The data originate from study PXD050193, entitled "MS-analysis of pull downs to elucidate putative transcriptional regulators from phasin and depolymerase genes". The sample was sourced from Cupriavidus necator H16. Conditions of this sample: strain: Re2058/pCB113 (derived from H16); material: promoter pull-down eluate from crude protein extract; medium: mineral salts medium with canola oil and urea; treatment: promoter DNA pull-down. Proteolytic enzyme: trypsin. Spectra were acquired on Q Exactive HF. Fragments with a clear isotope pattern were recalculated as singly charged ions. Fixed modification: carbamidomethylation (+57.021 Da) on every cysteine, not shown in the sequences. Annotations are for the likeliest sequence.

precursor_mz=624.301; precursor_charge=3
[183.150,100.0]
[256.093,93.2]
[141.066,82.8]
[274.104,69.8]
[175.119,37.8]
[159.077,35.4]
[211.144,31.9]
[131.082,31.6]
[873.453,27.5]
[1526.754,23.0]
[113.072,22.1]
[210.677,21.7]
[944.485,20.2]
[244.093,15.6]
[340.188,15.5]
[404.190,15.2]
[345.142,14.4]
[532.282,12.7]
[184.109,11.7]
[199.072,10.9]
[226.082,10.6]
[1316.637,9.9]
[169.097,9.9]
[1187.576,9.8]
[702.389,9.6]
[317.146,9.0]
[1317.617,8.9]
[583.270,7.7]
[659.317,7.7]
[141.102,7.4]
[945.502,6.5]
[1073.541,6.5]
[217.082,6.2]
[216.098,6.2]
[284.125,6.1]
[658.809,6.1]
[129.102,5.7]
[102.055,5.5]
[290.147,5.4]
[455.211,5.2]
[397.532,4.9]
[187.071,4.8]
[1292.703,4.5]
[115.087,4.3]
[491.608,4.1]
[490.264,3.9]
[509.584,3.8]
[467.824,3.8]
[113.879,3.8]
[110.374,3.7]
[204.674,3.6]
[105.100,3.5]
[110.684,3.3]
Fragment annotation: y1 +R at 175.119 | y2 +D at 290.147 | y3 +N at 404.190 | y4 +K at 532.282 | y6 +GL at 702.389 | y8 +GN at 873.453 | y9 +A at 944.485 | y10 +E at 1073.541 | y11 +N at 1187.576 | y12 +E at 1316.637 | y12(2+) at 658.809 | y14 +PI at 1526.754 | b2 +GT at 159.077 | b3 +D at 274.104 | b4 +A at 345.142 | b2-H2O at 141.066 | b3-H2O at 256.093 | a2 at 131.082 | a4 at 317.146 | internal AP-CO at 141.102 | internal AP at 169.097 | internal PI-CO at 183.150 | internal DA at 187.071 | internal TD-H2O at 199.072 | internal PI at 211.144 | internal EN-CO at 216.098 | internal TD at 217.082 | internal EN-H2O at 226.082 | internal EN at 244.093 | internal DAP at 284.125 | internal PIE at 340.188 | internal PIENE at 583.270 | Imm-E at 102.055 | y12(2+) 13C at 659.317
Plausible peptides:
- GTDAPIENEAGNGLKNDR	99%
PTMs: none | From protein: Peptidyl-prolyl cis-trans isomerase (ppiB, Q0KCB2) | Protein positions: 65-82 | Neutral mass: 1869.881 Da | Residues the ladder does not order: G1-T2, P5-I6, G11-N12, G13-L14